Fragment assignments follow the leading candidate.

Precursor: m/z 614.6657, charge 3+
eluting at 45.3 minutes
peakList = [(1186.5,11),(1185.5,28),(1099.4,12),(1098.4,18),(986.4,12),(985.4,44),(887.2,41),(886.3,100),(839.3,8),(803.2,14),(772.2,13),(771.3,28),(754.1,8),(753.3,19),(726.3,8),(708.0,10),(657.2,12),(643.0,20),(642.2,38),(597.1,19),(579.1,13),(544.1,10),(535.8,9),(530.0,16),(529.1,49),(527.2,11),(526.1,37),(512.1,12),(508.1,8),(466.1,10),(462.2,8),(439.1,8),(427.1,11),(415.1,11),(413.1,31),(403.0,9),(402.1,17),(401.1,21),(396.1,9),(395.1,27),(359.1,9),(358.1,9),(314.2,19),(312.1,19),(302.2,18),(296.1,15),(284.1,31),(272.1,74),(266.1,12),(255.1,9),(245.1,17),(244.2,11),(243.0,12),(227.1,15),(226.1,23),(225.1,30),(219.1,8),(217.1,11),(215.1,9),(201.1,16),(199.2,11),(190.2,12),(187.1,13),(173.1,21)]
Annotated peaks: 272.1 -> y2 | 401.1 -> y3 | 201.1 -> y3++ | 529.1 -> y4 | 642.2 -> y5 | 771.3 -> y6 | 886.3 -> y7 | 985.4 -> y8 | 1098.4 -> y9 | 1185.5 -> y10 | 243.0 -> b2 | 544.1 -> b5 | 657.2 -> b6 | 255.1 -> y2-NH3 | 225.1 -> b2-H2O | 312.1 -> b3-H2O | 413.1 -> b4-H2O | 526.1 -> b5-H2O | 726.3 -> b7-H2O | 215.1 -> a2 | 527.2 -> b5-H2O 13C | 530.0 -> y4 13C | 643.0 -> y5 13C | 772.2 -> y6 13C | 887.2 -> y7 13C | 986.4 -> y8 13C | 1099.4 -> y9 13C | 1186.5 -> y10 13C
Best hit: (+42.01)-SLSTLLSLVDELQEPR - almost certain, 99%
Theoretical neutral mass: 1840.9782 Da | Explained intensity: 60% | Bonds covered: 11 of 15 | Protein match: Heat shock protein 26 (Hsp26, P02517) | Residues: 2-17 | Organism: Drosophila melanogaster

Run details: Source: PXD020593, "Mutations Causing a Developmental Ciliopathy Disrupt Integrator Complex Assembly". The study covers Drosophila melanogaster and Homo sapiens. The sample: strain: S2. Cleaved with trypsin. Measurements were performed with Orbitrap Fusion as the instrument. Fragment masses are of low resolution, good to about 0.5 m/z.